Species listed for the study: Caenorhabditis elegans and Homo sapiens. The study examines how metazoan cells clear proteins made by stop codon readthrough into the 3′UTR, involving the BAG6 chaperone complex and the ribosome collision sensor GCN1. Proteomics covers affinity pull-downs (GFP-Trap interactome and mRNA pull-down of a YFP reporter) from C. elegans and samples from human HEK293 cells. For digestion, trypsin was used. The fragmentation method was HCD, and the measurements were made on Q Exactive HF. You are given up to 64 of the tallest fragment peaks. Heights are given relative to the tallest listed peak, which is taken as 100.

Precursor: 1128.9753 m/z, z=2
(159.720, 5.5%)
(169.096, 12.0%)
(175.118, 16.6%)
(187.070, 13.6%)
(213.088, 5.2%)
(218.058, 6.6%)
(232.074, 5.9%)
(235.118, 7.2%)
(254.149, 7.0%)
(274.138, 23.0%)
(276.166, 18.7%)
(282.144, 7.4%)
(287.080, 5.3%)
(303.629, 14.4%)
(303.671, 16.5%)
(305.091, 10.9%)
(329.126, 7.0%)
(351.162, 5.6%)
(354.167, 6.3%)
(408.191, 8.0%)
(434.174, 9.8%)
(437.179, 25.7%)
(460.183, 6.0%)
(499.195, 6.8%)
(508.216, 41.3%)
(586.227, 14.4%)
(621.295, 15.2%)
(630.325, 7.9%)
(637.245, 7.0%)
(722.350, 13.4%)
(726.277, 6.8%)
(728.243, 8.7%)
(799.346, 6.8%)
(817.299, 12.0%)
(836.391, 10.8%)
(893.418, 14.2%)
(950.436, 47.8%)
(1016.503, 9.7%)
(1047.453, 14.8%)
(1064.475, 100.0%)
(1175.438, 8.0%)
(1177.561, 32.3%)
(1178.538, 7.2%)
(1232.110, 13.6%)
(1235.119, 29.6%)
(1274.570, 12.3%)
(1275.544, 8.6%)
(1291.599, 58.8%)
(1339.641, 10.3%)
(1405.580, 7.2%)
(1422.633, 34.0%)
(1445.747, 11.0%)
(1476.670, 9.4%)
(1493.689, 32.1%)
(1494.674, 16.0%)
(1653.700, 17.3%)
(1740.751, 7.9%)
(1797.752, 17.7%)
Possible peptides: not identified
Observed mass: 2255.936 Da